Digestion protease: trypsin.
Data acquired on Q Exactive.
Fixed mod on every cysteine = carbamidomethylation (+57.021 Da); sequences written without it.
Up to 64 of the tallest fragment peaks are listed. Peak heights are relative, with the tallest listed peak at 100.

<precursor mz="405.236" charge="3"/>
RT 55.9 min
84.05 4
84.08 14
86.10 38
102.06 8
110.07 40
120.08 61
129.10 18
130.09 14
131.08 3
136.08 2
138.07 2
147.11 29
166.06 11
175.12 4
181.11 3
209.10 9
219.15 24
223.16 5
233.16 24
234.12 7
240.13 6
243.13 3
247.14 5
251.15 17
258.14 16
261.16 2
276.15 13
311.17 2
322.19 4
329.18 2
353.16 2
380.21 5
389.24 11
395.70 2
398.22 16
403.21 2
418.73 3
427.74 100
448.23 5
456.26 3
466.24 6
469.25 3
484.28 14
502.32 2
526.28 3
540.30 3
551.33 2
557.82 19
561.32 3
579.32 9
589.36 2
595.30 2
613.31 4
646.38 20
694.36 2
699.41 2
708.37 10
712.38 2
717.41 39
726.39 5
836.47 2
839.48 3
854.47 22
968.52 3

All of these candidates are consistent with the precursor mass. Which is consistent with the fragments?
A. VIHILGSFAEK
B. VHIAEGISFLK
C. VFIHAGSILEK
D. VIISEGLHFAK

C = VFIHAGSILEK. How many b and y ions does each candidate match? 3 for A, 2 for B, 13 for C and 2 for D.

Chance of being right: 99%
Peak annotations: 427.74: y8^2, 120.08: imm. F, 110.07: imm. H, 717.41: y7, 86.10: imm. L/I, 147.11: y1, 233.16: FI-CO internal, 219.15: a2, 854.47: y8, 646.38: y6, 557.82: y10^2, 129.10: y1-H2O, 251.15: IH internal, 398.22: FIH internal, 258.14: y2-H2O, 484.28: y9^2, 130.09: y1-NH3, 84.08: imm. K-NH3, 276.15: y2, 389.24: y3, 209.10: HA internal, 102.06: imm. E, 223.16: IH-CO internal, 247.14: b2, 84.05: imm. E-H2O, 322.19: IHA internal, 418.73: y8-H2O^2, 469.25: FIHA internal, 181.11: HA-CO internal, 243.13: LE internal, 502.32: y4, 712.38: b7, 329.18: AGSI internal, 699.41: y7-H2O, 589.36: y5, 261.16: FI internal, 353.16: HAGS internal, 836.47: y8-H2O, 694.36: b7-H2O